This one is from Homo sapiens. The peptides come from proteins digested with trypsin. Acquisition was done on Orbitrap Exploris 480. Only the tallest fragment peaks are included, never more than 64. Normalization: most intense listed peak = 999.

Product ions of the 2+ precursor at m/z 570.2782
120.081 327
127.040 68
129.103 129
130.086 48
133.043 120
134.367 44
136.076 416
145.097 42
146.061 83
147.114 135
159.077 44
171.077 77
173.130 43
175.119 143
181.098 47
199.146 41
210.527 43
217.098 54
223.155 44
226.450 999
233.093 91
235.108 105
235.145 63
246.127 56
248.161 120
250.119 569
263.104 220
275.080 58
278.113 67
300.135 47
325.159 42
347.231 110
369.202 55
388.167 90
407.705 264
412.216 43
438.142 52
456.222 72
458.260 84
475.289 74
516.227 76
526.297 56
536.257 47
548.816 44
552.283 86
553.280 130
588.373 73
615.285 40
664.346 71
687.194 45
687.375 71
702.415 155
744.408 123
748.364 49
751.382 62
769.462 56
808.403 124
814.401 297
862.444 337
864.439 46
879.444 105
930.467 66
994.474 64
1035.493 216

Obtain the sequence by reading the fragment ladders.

With a charge of 2+, the precursor at m/z 570.2782 amounts to 1138.542 Da as a neutral molecule.

For the y series, read from the C-terminus and start from water plus a proton (19.018):
y1 147.114: +128.096 = K
y2 248.161: +101.047 = T
y3 347.231: +99.070 = V
y4 475.289: +128.058 = Q
y5 588.373: +113.084 = L/I
y6 702.415: +114.042 = N
y7 862.444: +160.029 = C(+57.02)
From the last y ion up to MH+: 277.11 = maybe N + Y; order not shown

In the b series, reading runs from the N-terminus and begins at a proton (1.007):
b2 278.113: +277.106 = maybe N + Y; order not shown
b3 438.142: +160.029 = C(+57.02)

What the steps support is [277.106]C[Carbamidomethyl]NLQVTK; they leave the rest open. L is written for L/I.

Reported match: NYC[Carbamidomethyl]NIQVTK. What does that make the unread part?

The gap of 277.106 is NY, calculated 277.106.
The peptide's calculated mass is 1138.544 Da.

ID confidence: 99%
Matched peaks:
- 147.114: y1
- 248.161: y2
- 347.231: y3
- 475.289: y4
- 588.373: y5
- 702.415: y6
- 862.444: y7
- 278.113: b2
- 438.142: b3
- 129.103: y1-18
- 130.086: y1-17
- 458.260: y4-17
- 250.119: a2
- 388.167: int C[Carbamidomethyl]NI
- 516.227: int C[Carbamidomethyl]NIQ
- 133.043: Imm-C(cam)
- 136.076: Imm-Y